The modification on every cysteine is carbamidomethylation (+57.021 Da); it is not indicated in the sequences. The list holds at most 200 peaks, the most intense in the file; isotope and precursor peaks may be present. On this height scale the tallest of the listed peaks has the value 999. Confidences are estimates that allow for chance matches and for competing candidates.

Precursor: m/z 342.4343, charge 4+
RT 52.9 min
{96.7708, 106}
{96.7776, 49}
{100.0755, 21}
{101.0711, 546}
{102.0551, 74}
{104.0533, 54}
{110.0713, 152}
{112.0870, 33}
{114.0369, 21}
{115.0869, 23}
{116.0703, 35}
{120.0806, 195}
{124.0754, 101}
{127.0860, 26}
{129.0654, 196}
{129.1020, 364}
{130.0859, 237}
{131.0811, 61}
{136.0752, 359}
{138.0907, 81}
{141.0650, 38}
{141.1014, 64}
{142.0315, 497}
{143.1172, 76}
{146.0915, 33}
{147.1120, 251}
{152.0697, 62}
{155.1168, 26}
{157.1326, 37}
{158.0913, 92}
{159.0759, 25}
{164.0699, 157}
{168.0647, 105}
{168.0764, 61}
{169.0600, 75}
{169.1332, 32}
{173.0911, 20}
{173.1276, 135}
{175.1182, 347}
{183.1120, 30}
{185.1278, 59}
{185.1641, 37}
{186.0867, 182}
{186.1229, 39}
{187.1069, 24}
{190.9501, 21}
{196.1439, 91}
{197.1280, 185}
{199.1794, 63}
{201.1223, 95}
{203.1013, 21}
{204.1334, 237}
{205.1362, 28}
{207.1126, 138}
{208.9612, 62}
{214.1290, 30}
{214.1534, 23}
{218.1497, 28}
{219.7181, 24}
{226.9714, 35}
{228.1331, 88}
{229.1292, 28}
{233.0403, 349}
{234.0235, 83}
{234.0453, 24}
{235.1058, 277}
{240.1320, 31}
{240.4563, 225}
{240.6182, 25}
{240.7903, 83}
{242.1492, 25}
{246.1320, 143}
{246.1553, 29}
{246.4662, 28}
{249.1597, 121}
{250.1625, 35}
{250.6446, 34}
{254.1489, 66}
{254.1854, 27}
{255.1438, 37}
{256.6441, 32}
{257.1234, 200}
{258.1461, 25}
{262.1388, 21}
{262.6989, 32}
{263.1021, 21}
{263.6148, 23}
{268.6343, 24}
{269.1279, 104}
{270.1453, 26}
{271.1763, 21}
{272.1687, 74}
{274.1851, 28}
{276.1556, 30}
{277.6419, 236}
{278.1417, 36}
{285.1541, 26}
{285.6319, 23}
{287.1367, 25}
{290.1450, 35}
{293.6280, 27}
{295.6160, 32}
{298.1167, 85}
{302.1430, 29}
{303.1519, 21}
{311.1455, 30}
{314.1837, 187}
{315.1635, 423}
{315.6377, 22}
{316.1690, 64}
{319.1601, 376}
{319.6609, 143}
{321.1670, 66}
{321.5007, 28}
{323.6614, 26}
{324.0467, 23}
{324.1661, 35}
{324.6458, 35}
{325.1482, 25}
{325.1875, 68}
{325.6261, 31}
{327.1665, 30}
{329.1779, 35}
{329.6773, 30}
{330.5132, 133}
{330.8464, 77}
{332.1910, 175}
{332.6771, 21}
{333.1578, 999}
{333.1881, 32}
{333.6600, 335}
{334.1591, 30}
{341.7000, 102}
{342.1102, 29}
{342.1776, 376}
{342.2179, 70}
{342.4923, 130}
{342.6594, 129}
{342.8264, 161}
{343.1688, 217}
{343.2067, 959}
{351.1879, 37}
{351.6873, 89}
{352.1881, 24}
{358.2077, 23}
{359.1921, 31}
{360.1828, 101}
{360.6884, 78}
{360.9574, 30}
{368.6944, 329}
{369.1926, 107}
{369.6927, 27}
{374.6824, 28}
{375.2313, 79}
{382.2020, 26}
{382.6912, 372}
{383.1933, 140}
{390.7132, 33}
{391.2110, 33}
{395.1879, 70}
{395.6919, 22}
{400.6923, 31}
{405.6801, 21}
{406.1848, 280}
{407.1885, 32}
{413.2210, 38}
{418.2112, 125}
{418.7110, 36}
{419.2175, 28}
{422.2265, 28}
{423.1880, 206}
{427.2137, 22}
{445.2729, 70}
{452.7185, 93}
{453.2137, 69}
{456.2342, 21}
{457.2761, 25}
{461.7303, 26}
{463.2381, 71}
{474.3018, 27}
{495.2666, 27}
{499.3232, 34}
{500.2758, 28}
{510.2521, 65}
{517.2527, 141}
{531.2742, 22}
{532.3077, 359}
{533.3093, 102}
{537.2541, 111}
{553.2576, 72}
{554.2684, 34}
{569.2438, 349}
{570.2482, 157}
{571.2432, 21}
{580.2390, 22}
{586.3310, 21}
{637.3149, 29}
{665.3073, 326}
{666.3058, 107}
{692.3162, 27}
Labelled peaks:
147.1120 → y1 +K
204.1334 → y2 +G
332.1910 → y3 +Q
445.2729 → y4 +L
532.3077 → y5 +S
214.1290 → b2 +GR
351.1879 → b3 +H
240.6182 → b4(2+) +E
537.2541 → b5 +G
269.1279 → b5(2+)
665.3073 → b6 +Q
333.1578 → b6(2+)
382.6912 → b7(2+) +V
418.2112 → b8(2+) +A
461.7303 → b9(2+) +S
129.1020 → y1-H2O
130.0859 → y1-NH3
186.1229 → y2-H2O
187.1069 → y2-NH3
315.1635 → y3-NH3
258.1461 → y5-NH3(2+)
324.6458 → b6-NH3(2+)
452.7185 → b9-H2O(2+)
453.2137 → b9-NH3(2+)
637.3149 → a6
285.1541 → int GQV
329.1779 → int SLQ
101.0711 → immonium Q
102.0551 → immonium E
110.0713 → immonium H
112.0870 → immonium R-NH3
205.1362 → y2 M+1
316.1690 → y3-NH3 M+1
325.1482 → b6-NH3(2+) M+1
333.6600 → b6(2+) M+1
334.1591 → b6(2+) M+2
383.1933 → b7(2+) M+1
418.7110 → b8(2+) M+1
533.3093 → y5 M+1
666.3058 → b6 M+1
Putative peptide: GRHEGQVASLQGK
Probability correct: 99%
Modifications: none; Molecular formula: C56H95N21O19; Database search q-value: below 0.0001; Precursor neutral mass: 1365.708 Da

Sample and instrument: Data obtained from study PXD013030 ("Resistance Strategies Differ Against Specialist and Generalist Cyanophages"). The sample: organism: Synechococcus; treatment: cyanophage infection. The sample was digested using trypsin. For these measurements the instrument was Q Exactive and fragmentation was done by HCD.